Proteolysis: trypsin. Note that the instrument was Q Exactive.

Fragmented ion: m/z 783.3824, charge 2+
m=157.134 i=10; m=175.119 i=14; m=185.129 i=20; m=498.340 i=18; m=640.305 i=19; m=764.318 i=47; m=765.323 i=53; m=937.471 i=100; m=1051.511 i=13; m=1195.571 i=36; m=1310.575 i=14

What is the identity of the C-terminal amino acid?
The residue is arginine (R).

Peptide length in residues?
Its length is 15 residues.

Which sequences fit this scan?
{"LAADGSNPSLSSYQR": 0.99}

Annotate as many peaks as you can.
ion	m/z
a2	157.134
y1	175.119
b2	185.129
y5	640.305
y8	937.471
y9	1051.511
y11	1195.571

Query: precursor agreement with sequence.
Theory gives m/z 783.3814; the error is then +1.3 ppm.

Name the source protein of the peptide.
Alpha subunit of tetrameric clathrin adaptor complex AP1 (APA1, B8CBB0, Thalassiosira pseudonana), residues 41 to 55.

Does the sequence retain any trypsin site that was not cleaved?
No missed sites.